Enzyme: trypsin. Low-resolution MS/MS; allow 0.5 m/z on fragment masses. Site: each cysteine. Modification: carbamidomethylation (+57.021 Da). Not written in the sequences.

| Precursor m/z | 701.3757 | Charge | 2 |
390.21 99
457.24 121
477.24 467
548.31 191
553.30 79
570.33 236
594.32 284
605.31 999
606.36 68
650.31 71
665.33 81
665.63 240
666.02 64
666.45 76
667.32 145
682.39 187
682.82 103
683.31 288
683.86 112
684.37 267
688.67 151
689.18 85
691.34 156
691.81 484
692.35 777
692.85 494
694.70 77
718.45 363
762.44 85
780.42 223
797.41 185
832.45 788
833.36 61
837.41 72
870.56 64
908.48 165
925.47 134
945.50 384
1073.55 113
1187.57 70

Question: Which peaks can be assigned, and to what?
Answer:
390.21,y3 +TNR
477.24,y4 +S
548.31,y5 +A
605.31,y6 +G
718.45,y7 +L
832.45,y8 +N
945.50,y9 +L
1073.55,y10 +Q
1187.57,y11 +N
594.32,y11^2+
457.24,b4
570.33,b5 +L
684.37,b6 +N
797.41,b7 +L
925.47,b9 +GA
553.30,b5-NH3
667.32,b6-NH3
780.42,b7-NH3
837.41,b8-NH3
908.48,b9-NH3
692.35,precursor-H2O^2+
606.36,y6 M+1
833.36,y8 M+1

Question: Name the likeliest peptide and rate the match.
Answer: LTNQLNLGASTNR
Match probability: 99%
Not ruled out: nothing close

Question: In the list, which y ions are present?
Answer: y3, y4, y5, y6, y7, y8, y9, y10 and y11.